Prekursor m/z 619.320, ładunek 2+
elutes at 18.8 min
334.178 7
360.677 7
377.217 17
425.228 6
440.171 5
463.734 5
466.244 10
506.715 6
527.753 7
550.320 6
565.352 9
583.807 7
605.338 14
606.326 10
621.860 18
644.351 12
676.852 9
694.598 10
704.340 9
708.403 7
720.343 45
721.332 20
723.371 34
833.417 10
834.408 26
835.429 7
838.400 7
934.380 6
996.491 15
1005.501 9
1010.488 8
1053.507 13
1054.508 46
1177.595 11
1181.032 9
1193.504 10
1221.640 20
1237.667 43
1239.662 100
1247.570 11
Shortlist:
1) AIGYLNT(-18.01)GYQR 85%
Modified residues: dehydration on T7; Calculated monoisotopic mass: 1236.6251 Da; Cleavages seen: 6 of 10; Source protein: Alpha-2-macroglobulin (A2M, P01023); Protein positions: 1004-1014; Measured neutral mass: 1236.625 Da; Order not shown by the fragments: N6-G8, Y9-R11
Ion assignments: {"y6": 720.343, "y8": 996.491, "y9": 1053.507, "y3": 466.244, "y7": 833.417, "y10^2": 583.807, "y6^2": 360.677}

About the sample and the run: The sample material stems from Homo sapiens. Proteolysis: trypsin. Instrument | maXis.